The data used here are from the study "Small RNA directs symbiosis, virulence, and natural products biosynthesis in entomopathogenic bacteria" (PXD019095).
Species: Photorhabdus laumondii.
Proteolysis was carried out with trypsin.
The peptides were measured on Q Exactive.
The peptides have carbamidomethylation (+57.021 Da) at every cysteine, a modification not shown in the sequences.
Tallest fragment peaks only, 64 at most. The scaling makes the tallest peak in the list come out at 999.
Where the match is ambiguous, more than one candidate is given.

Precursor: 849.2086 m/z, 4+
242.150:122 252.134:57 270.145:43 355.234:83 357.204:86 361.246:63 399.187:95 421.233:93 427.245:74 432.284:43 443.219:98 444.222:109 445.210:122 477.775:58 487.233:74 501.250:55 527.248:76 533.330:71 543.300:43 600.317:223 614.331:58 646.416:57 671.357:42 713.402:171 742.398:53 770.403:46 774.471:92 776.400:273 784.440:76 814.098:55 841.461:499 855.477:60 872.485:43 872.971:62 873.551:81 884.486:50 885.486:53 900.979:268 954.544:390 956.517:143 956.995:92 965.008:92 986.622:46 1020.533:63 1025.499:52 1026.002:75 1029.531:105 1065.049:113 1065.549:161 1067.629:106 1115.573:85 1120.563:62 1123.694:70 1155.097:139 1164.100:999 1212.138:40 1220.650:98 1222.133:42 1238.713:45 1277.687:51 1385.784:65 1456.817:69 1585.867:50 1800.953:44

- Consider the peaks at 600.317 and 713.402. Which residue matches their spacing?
  Gap: 113.085 | Match: leucine or isoleucine (L/I) | Residue mass: 113.084

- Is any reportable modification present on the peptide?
  No.

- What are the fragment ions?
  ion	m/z
y3 +TIK	361.246
y4 +A	432.284
y5 +T	533.330
y6 +L	646.416
y7 +Q	774.471
y8 +V	873.551
y9 +L	986.622
y10 +H	1123.694
y11 +D	1238.713
y12 +F	1385.784
y13 +A	1456.817
y14 +E	1585.867
y17 +GSA	1800.953
y17²⁺	900.979
y18²⁺ +Q	965.008
y19²⁺ +E	1029.531
y20²⁺ +A	1065.049
y21²⁺ +T	1115.573
y22²⁺ +P	1164.100
y22³⁺	776.400
y23²⁺ +L	1220.650
y23³⁺	814.098
b3 +VAA	242.150
b6 +GGM	487.233
b7 +L	600.317
b8 +L	713.402
b9 +Q	841.461
b10 +I	954.544
b11 +L	1067.629
y19-H2O²⁺	1020.533
y22-H2O²⁺	1155.097
y23-NH3²⁺	1212.138
int PTA-H2O	252.134
int PTA	270.145
int LLQ	355.234
int PTAE	399.187
int PTAEQ	527.248
y20²⁺ iso1	1065.549

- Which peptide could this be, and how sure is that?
  1. VAAGGMLLQILPTAEQGSAEAFDHLVQLTATIK (99%)

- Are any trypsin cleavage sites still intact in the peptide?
  No.